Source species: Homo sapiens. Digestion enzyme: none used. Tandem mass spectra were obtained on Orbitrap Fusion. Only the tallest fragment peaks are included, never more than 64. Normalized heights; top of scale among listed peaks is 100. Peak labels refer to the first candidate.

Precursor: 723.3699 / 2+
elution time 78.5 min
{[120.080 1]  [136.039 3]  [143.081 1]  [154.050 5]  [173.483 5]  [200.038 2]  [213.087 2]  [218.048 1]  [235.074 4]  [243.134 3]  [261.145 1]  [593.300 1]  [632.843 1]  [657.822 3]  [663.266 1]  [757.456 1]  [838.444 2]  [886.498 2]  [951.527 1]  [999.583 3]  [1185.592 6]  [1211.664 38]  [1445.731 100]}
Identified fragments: 261.145 -> y2 +EL | 757.456 -> y6 | 886.498 -> y7 +E | 999.583 -> y8 +L | 1211.664 -> y10 +PD | 235.074 -> b2 +SM[Oxidation] | 1185.592 -> b10 | 593.300 -> b10^2 | 657.822 -> b11^2 +E | 243.134 -> y2-H2O | 1445.731 -> parent
Ranked matches:
1) SM[Oxidation]PDLENRLIEL	0.99
PTMs: oxidation on M2
Molecular formula: C61H104N16O22S
Theoretical neutral mass: 1444.7232 Da
Precursor mass error: +1.4 ppm
Matched intensity: 87%
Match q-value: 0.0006
Protein: Beta-2-syntrophin (SNTB2, Q13425)
Residues: 258-269
Protein's organism: Homo sapiens
Observed mass: 1444.725 Da
Order not fixed by the main ion series: S1-M2, P3-D4, N7-I10